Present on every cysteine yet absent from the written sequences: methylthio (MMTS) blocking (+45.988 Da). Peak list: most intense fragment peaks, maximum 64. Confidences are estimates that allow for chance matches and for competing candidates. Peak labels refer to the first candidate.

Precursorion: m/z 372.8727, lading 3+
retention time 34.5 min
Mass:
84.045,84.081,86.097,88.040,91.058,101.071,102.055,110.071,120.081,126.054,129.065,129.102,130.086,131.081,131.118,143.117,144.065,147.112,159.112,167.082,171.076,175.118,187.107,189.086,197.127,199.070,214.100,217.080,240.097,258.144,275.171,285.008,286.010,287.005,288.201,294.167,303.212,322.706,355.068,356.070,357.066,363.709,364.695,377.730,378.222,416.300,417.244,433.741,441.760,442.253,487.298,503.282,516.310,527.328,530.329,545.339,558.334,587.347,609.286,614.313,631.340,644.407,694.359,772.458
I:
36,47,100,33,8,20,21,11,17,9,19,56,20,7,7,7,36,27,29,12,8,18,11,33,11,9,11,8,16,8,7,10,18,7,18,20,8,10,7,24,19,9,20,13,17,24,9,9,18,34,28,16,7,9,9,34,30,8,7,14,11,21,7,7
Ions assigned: y1 +K (147.112), y2 +R (303.212), y3 +L (416.300), y4 +E (545.339), y5 +V (644.407), y5++ (322.706), y6 +Q (772.458), b2 +DT (217.080), y1-H2O (129.102), y1-NH3 (130.086), y4-H2O (527.328), y6-H2O++ (377.730), y6-NH3++ (378.222), y7-H2O++ (441.760), y7-NH3++ (442.253), b2-H2O (199.070), a1 (88.040), a2 (189.086), E-H2O immonium (84.045), K-NH3 immonium (84.081), L/I immonium (86.097), Q immonium (101.071), E immonium (102.055)
Candidate: DTQQVELRK
Confidence: firm
Could also be: n/a
Mods: none
Calculated monoisotopic mass: 1115.5935 Da
Intensity explained: 52%
Bond coverage: 7 of 8
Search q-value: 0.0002
Protein's organism: Saccharomyces cerevisiae
Measured neutral mass: 1115.596 Da
Residues the ladder does not order: D1-T2

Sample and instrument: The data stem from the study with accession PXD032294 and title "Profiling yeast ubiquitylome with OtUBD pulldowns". Origin (species): Saccharomyces cerevisiae. Sample details: material: whole cell lysate, affinity pulldown eluate; medium: YPD; time: mid-exponential phase. The digesting enzyme was trypsin. Run on Q Exactive.